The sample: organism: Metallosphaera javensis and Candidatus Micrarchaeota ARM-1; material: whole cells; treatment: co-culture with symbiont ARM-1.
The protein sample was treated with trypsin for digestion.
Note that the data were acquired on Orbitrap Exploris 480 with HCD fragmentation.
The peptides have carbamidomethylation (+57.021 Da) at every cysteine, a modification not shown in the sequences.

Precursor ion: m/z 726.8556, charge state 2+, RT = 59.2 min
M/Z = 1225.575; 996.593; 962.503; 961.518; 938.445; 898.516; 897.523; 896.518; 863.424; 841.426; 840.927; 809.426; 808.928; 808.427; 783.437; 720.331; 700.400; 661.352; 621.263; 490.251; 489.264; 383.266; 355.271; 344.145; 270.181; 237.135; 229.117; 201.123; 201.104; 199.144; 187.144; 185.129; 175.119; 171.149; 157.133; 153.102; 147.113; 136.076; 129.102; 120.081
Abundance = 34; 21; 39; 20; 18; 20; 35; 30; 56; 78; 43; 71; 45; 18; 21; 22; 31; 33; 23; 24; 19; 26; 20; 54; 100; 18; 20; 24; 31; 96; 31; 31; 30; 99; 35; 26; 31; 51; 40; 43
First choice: LDDFVW[+15.9949]TAVQDK - 0.90
PTMs: oxidation on W6
Elemental formula: C66H97N15O22
Calculated mass: 1451.6933 Da
Precursor error: +2.3 ppm
Share of listed intensity explained: 24%
Bond coverage: 7 of 11
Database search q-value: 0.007
Precursor neutral mass: 1451.697 Da
Order not shown by the fragments: L1-D2, T7-A8, V9-D11
Peak identities: {"120.081": "immonium F", "129.102": "y1-18", "147.113": "y1", "201.123": "a2", "229.117": "b2", "344.145": "b3", "489.264": "y4", "661.352": "y6", "863.424": "y7", "962.503": "y8"}